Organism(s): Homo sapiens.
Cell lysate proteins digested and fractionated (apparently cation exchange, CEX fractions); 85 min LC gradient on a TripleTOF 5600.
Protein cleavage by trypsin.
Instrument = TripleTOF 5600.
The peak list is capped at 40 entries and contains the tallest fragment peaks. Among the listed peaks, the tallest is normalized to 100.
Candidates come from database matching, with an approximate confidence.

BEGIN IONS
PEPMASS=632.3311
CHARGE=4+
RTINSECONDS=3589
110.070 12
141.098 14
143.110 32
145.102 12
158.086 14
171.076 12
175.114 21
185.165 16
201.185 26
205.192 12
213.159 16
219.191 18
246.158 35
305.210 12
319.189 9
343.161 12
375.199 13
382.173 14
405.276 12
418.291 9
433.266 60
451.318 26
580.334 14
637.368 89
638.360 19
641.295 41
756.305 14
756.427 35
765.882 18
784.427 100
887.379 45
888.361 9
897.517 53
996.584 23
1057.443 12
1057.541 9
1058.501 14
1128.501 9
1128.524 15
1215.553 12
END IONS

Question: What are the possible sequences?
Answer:
* [iTRAQ8plex]-QFGFIVLTTSAGIMDHEEAR	confident

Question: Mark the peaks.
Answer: 110.070 -> imm. H | 185.165 -> internal-IV-CO | 213.159 -> internal-IV | 246.158 -> y2 | 375.199 -> y3 | 405.276 -> a1 | 433.266 -> b1 | 580.334 -> b2 | 637.368 -> b3 | 641.295 -> y5 | 784.427 -> b4 | 887.379 -> y7 | 897.517 -> b5 | 996.584 -> b6 | 1128.501 -> y10 | 1215.553 -> y11

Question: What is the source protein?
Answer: Small ribosomal subunit protein uS8 (RPS15A, P62244), residues 98 to 117.

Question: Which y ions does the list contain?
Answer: y2, y3, y5, y7, y10 and y11.